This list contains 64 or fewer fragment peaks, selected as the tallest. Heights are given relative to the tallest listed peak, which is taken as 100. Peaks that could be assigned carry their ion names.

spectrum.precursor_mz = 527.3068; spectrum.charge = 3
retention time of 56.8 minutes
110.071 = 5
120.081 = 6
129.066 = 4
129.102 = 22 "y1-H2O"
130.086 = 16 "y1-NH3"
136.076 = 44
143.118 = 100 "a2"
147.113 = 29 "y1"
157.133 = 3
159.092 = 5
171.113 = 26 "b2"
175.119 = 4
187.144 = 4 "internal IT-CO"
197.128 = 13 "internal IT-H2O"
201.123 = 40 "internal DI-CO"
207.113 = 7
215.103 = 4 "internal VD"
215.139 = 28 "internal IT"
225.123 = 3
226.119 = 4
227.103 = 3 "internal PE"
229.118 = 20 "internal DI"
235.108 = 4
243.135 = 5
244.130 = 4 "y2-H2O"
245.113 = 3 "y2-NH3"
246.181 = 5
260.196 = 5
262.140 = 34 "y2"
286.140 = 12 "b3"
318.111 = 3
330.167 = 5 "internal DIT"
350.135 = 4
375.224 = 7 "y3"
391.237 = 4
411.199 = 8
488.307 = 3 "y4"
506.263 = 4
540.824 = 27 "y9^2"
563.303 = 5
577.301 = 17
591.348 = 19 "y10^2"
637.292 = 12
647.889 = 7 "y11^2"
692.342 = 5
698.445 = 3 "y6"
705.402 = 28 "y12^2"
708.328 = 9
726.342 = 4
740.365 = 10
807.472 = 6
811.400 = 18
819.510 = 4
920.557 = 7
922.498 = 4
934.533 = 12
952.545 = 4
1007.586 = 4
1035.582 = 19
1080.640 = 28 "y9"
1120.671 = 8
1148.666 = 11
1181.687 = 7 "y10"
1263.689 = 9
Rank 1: AVDITPERPILIDK (prob. 99%)
Molecular formula: C71H122N18O22
Calculated mass: 1578.8981 Da
Error: +0.3 ppm
Explained intensity: 63%
Bond coverage: 9 of 13
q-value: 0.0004
Neutral mass: 1578.899 Da

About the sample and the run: Peptides were produced with trypsin as the protease. Precursors were fragmented using HCD; instrument: Orbitrap Exploris 480.